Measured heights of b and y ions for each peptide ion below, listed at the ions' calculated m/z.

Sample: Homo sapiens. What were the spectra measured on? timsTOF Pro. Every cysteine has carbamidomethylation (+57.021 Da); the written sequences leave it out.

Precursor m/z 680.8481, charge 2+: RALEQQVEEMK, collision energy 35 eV
- 1083.543		100 "b9"
- 598.331		79 "b5"
- 536.238		75 "y4"
- 763.365		74 "y6"
- 825.458		73 "b7"
- 228.146		71 "b2"
- 726.389		70 "b6"
- 341.230		68 "b3"
- 1204.588		57 "y10"
- 954.500		47 "b8"
- 278.153		44 "y2"
- 407.196		33 "y3"
- 470.272		28 "b4"
- 635.307		10 "y5"
- 891.424		10 "y7"
- 1214.583		10 "b10"

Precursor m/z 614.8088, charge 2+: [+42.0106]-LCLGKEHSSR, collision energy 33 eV
- 262.151		100 "y2"
- 614.333		87 "b5"
- 486.242		73 "y4"
- 1054.499		71 "b9"
- 349.183		55 "y3"
- 615.284		48 "y5"
- 486.238		13 "b4"

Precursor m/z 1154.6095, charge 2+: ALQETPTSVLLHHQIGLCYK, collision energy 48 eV
- 1155.573		100 "y9"
- 470.207		30 "y3"
- 640.312		30 "y5"
- 313.187		15 "b3"
- 881.455		14 "y7"
- 1018.514		13 "y8"
- 1040.562		12 "b10"
- 442.230		8 "b4"
- 543.277		7 "b5"
- 640.330		6 "b6"
- 753.396		6 "y6"

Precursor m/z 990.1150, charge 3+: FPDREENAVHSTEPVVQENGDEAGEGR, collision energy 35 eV
- 232.140		100 "y2"
- 1032.985		99 "b18++"
- 756.839		83 "b13++"
- 904.434		79 "b16++"
- 790.333		73 "y8"
- 793.358		59 "y15++"
- 728.837		53 "y14++"
- 1090.006		49 "b19++"
- 598.278		35 "b10++"
- 1369.102		35 "b25++"
- 1240.552		28 "b22++"
- 618.284		14 "y6"
- 418.204		12 "y4"
- 1005.462		12 "y19++"
- 1456.666		12 "y14"

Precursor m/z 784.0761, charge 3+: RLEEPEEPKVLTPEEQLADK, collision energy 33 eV
- 1030.505		100 "y9"
- 515.756		95 "y9++"
- 734.406		82 "y13++"
- 1143.589		77 "y10"
- 911.975		72 "y16++"
- 528.278		68 "b4"
- 604.320		59 "b10++"
- 883.416		56 "b7"
- 442.211		55 "b7++"
- 554.785		55 "b9++"
- 1242.658		51 "y11"
- 660.862		50 "b11++"
- 952.984		50 "b16++"
- 333.177		48 "y3"
- 446.261		46 "y4"
- 1009.526		46 "b17++"
- 929.457		45 "y8"
- 754.373		44 "b6"
- 1108.563		39 "b9"
- 711.385		34 "b12++"
- 798.928		27 "y14++"
- 888.954		24 "b15++"
- 1370.753		12 "y12"

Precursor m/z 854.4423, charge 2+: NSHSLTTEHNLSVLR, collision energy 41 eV
- 426.173		100 "b4"
- 640.305		83 "b6"
- 587.388		53 "y5"
- 1169.627		43 "y10"
- 539.257		42 "b5"
- 387.271		41 "y3"
- 1068.580		14 "y9"

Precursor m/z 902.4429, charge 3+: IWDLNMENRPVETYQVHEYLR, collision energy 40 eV
- 902.460		100 "y14++"
- 902.408		96 "b7"
- 1203.579		77 "y19++"
- 415.198		75 "b3"
- 1128.031		68 "b18++"
- 359.188		55 "y5++"
- 1089.523		53 "y17++"
- 1146.066		50 "y18++"
- 1107.558		40 "y8"
- 1032.502		33 "y16++"
- 944.495		32 "y7"
- 472.751		30 "y7++"
- 816.436		30 "y6"
- 604.807		27 "y9++"
- 408.722		26 "y6++"
- 773.365		24 "b6"
- 717.368		23 "y5"
- 767.388		23 "y12++"
- 1296.619		23 "y20++"
- 669.328		20 "y10++"
- 300.171		20 "b2"
- 554.283		18 "y8++"
- 580.309		18 "y4"
- 881.417		17 "b14++"
- 749.361		16 "b12++"
- 451.266		10 "y3"
- 528.282		9 "b4"
- 642.325		9 "b5"